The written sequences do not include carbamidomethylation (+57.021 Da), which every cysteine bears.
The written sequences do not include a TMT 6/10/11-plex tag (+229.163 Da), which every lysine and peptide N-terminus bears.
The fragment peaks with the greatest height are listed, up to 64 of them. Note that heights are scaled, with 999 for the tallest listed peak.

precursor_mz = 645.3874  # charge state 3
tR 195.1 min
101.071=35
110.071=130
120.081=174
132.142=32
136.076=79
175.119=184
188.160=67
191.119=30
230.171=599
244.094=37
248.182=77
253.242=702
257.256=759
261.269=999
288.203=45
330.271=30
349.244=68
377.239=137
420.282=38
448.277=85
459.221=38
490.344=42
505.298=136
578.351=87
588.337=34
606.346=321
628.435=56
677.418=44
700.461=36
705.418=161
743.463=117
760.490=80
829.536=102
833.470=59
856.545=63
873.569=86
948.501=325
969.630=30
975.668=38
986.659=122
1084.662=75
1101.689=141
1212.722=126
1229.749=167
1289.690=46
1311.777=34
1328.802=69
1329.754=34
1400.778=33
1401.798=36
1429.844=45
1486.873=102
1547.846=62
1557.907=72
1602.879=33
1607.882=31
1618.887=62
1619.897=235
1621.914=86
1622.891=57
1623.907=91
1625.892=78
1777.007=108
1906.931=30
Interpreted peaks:
175.12,y1+
288.20,y2+
760.49,y4+
873.57,y5+
986.66,y6+
1101.69,y7+
1229.75,y8+
1328.80,y9+
1429.84,y10+
1486.87,y11+
1557.91,y12+
377.24,b1+
448.28,b2+
505.30,b3+
606.35,b4+
705.42,b5+
833.47,b6+
948.50,b7+
1289.69,b10+
628.44,y3-NH3+
743.46,y4-NH3+
856.55,y5-NH3+
969.63,y6-NH3+
1084.66,y7-NH3+
1212.72,y8-NH3+
1311.78,y9-NH3+
588.34,b4-H2O+
349.24,a1+
420.28,a2+
578.35,a4+
677.42,a5+
101.07,Q immonium
120.08,F immonium
230.17,intact tag
Peptide call: FAGTVQDLLDKLR
Match probability: 99%
Lower-ranked matches: none found
Chemical formula: C82[13C]8H150N20[15N]2O24; Theoretical neutral mass: 1933.1402 Da; Error: +0.1 ppm; Share of listed intensity explained: 49%; Backbone bonds with an ion: 12 of 12; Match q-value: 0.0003; Neutral mass: 1933.140 Da

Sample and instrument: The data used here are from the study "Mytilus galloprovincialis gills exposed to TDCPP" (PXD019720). The sample was prepared from Mytilus galloprovincialis. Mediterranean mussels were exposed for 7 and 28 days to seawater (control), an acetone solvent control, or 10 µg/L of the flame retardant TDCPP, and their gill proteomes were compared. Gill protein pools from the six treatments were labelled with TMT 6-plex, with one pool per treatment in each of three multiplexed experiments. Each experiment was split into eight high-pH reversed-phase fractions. Conditions of this sample: run type: fraction series; material: gills; mixed conditions: control, solvent control (acetone) and TDCPP 10 µg/L at 7 and 28 days; extract: high pH reversed-phase peptide fraction; fraction: fraction 8. The peptides come from proteins digested with trypsin. Acquired on LTQ Orbitrap Elite.